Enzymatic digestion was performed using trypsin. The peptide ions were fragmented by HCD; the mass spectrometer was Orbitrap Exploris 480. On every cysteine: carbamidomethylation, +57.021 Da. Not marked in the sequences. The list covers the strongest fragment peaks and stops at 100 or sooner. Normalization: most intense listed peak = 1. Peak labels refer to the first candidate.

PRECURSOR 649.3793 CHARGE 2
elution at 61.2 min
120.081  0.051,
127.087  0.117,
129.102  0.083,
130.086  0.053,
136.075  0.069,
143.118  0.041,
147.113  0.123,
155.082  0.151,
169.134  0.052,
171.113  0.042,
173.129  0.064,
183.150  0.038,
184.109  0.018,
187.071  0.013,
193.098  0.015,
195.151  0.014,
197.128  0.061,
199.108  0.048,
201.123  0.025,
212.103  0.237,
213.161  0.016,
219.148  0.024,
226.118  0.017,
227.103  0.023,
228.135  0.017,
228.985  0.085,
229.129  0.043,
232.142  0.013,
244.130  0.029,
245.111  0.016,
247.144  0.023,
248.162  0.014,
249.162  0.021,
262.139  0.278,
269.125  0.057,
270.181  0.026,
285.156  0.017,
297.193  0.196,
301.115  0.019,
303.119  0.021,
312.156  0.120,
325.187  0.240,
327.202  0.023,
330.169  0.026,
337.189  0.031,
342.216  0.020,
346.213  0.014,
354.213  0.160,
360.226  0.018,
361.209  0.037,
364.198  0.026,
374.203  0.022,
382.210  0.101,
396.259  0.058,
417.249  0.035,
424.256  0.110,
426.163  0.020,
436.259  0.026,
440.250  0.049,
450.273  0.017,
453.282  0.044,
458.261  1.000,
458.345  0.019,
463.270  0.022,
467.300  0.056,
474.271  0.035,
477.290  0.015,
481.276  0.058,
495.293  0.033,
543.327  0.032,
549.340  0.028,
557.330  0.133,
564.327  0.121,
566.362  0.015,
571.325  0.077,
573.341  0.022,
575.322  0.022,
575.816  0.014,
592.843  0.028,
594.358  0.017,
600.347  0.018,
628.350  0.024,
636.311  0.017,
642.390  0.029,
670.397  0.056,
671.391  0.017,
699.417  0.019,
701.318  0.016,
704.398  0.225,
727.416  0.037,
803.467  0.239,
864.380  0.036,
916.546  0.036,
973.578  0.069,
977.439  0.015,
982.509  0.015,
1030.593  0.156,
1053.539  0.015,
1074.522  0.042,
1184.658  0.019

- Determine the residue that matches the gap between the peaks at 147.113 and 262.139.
  The gap comes to 115.026. The residue that fits is aspartate (D), residue mass 115.027.

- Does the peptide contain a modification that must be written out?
  None to report.

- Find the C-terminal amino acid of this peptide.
  Lysine (K).

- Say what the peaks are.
  y1	147.113
y2	262.139
y3	361.209
y4	458.261
y5	557.330
y6	704.398
y7	803.467
y8	916.546
y9	973.578
y10	1030.593
y11(2+)	564.327
y12	1184.658
y12(2+)	592.843
b2	171.113
b4	325.187
b5	382.210
b6	495.293
b7	594.358
y1-18	129.102
y1-17	130.086
y2-18	244.130
y2-17	245.111
y4-18	440.250
b5-18	364.198
a2	143.118
a4	297.193
a5	354.213
a6	467.300
internal-GP-28	127.087
internal-GP	155.082
internal-VP-28	169.134
internal-VP	197.128
internal-GPG	212.103
internal-LV	213.161
internal-VF-28	219.148
internal-GGL	228.135
internal-VF	247.144
internal-GPGG	269.125
internal-GLV	270.181
internal-PVD	312.156
internal-GGLV	327.202
internal-VFV	346.213
internal-LVF	360.226
internal-GLVF	417.249
internal-PGGLV	424.256
internal-PGGLVF	571.325
immonium F	120.081

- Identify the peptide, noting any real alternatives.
  LGPGGLVFVPVDK
Confidence: secure

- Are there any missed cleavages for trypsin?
  The peptide contains none.

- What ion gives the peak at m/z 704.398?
  m/z 704.398 is labelled y6, which refers to the last 6 residues (FVPVDK), charge 1+.